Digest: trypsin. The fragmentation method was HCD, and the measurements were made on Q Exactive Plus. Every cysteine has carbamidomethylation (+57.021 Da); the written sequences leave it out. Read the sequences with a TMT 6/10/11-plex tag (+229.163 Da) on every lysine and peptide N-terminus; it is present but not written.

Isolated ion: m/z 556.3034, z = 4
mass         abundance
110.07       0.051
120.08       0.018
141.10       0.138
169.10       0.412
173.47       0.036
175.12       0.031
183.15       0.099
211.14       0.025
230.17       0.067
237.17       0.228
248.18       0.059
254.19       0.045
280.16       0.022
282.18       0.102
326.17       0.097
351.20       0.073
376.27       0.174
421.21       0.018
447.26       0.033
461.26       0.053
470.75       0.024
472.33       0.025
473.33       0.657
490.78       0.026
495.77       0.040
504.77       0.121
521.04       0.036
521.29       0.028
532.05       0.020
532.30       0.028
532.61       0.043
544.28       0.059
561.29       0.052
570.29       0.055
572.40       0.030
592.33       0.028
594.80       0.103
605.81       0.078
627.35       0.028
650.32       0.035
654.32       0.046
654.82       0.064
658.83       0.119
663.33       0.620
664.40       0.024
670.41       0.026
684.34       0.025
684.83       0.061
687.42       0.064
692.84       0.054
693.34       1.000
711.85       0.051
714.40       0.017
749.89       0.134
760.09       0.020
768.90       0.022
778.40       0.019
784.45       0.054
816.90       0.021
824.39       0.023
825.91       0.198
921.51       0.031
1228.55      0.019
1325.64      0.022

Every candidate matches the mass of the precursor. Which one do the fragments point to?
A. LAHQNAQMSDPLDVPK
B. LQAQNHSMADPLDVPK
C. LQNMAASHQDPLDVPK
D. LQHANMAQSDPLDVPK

B

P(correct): 99%
Annotation:
473.33,y2
663.33,b10(2+)
237.17,y2(2+)
825.91,b13(2+)
376.27,y1
504.77,b7(2+)
183.15,PL-CO internal
326.17,DPL internal
605.81,b9(2+)
230.17,cleaved tag
687.42,y4
654.82,b10-NH3(2+)
570.29,b8(2+)
784.45,b5
461.26,b6(2+)
561.29,b8-H2O(2+)
711.85,b11(2+)
110.07,immonium H
654.32,b10-H2O(2+)
495.77,b7-H2O(2+)
921.51,b6
572.40,y3
670.41,b4
211.14,PL internal
470.75,y15(4+)
1325.64,b10
816.90,b13-H2O(2+)